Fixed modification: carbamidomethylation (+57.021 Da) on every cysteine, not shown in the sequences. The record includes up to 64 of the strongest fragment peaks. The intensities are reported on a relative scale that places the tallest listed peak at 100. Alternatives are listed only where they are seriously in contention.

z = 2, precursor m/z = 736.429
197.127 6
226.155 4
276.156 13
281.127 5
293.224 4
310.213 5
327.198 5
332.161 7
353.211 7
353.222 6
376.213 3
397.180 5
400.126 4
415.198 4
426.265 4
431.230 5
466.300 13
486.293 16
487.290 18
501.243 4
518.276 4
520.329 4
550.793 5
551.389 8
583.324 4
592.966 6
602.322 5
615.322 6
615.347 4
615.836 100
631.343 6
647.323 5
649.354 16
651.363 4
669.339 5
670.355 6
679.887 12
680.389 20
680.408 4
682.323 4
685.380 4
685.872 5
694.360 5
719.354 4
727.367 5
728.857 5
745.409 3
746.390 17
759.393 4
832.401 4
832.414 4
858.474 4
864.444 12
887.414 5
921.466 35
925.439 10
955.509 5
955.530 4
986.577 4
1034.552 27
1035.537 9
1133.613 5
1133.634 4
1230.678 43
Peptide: LKPVIGSQYPLEK (prob. 99%)
Mods: none
Formula: C69H114N16O19
Calculated monoisotopic mass: 1470.8446 Da
Intensity explained: 53%
Bonds covered: 9 of 12
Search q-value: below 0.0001
Protein match: Quinone oxidoreductase (CRYZ, Q08257)
Protein positions: 295-307
Taxon: Homo sapiens
Neutral mass: 1470.843 Da
Specificity: one end was not made by the enzyme
Ions assigned: 197.127 int(PV), 226.155 int(KP), 276.156 y2, 310.213 int(PVI), 486.293 y4, 551.389 b5, 615.836 y11^2, 631.343 y5-18, 649.354 y5, 679.887 y12^2, 759.393 y6-18, 864.444 y7, 921.466 y8, 986.577 b9, 1034.552 y9, 1133.613 y10, 1230.678 y11

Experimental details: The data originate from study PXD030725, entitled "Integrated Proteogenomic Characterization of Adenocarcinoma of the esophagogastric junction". Derived from Homo sapiens. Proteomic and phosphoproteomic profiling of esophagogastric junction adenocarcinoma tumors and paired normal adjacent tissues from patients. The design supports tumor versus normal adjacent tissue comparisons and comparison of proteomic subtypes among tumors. Sample conditions: material: esophagogastric junction tissue. Digestion was done with trypsin. For these measurements the instrument was autoflex.